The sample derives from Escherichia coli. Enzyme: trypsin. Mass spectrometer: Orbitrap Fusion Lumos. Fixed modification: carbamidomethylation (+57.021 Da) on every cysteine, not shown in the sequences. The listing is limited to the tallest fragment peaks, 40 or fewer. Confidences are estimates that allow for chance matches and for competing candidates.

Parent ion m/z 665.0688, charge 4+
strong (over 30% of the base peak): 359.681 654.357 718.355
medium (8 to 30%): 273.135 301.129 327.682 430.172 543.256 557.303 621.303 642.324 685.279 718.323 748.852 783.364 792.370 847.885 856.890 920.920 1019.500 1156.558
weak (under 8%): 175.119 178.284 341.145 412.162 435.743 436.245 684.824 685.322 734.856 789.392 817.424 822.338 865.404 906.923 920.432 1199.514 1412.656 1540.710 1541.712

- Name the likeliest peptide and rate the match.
  HYEIVFMVHPDQSEQVPGM(ox)IER (confidence 99%)

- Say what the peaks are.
  718.355: y6, 654.357: y6-CH4SO, 359.681: y6++, 920.920: b15++, 301.129: b2, 856.890: b14++, 642.324: b5, 543.256: b4, 783.364: b13-H2O++, 748.852: b12++, 273.135: a2, 621.303: y5, 1019.500: b8, 792.370: b13++, 327.682: y6-CH4SO++, 557.303: y5-CH4SO, 1156.558: b9, 430.172: b3, 685.279: internal PDQSEQ, 847.885: b14-H2O++, 412.162: b3-H2O, 175.119: y1, 789.392: b6, 920.432: b7, 685.322: b11++ isotope, 817.424: y7, 684.824: b11++, 341.145: internal PDQ

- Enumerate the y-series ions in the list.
  y1, y5, y6 and y7.

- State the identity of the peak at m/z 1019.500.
  mz=1019.500; ion=b8; description=the first 8 residues (HYEIVFMV), charge 1+

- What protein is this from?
  Small ribosomal subunit protein bS6 (rpsF, P0A4D1), residues 3 to 24.

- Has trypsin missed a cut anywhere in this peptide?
  None.